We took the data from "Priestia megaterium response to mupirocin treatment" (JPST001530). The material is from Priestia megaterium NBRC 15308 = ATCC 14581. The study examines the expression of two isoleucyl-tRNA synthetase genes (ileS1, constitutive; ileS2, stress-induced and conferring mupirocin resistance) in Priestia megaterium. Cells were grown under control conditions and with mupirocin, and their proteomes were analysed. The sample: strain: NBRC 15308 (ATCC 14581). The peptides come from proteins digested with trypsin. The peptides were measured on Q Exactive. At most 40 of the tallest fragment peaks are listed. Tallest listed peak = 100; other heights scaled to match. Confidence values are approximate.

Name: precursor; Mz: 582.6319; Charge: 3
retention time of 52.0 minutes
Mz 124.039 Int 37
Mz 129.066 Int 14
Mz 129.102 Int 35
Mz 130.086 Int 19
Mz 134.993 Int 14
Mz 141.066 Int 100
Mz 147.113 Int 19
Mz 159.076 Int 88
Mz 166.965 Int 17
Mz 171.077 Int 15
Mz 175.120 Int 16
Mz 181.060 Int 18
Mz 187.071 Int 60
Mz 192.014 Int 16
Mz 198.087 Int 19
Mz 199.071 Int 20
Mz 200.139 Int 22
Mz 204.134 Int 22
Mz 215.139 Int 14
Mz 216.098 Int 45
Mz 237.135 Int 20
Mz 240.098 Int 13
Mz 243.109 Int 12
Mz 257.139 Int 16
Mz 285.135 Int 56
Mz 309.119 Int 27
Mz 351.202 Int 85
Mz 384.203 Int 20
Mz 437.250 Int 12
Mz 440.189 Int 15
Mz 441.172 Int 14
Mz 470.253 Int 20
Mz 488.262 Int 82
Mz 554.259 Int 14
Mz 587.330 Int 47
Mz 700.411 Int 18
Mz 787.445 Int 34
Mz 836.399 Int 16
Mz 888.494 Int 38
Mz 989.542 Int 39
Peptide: GEQSQNLTTSIVHFGK - almost certain
Modifications: none | Elemental formula: C75H120N22O26 | Calculated mass: 1744.8744 Da | Precursor mass error: -0.3 ppm | Matched intensity: 68% | Species: Priestia megaterium | Neutral mass: 1744.874 Da
Annotation:
147.113  y1+ +K
204.134  y2+ +G
351.202  y3+ +F
488.262  y4+ +H
587.330  y5+ +V
700.411  y6+ +I
787.445  y7+ +S
888.494  y8+ +T
989.542  y9+ +T
187.071  b2+ +GE
129.102  y1-H2O+
130.086  y1-NH3+
470.253  y4-H2O+
159.076  a2+
198.087  internal QS-H2O
215.139  internal LT
216.098  internal QS
237.135  internal VH
243.109  internal QN
257.139  internal HF-CO
285.135  internal HF
384.203  internal VHF
437.250  internal SIVH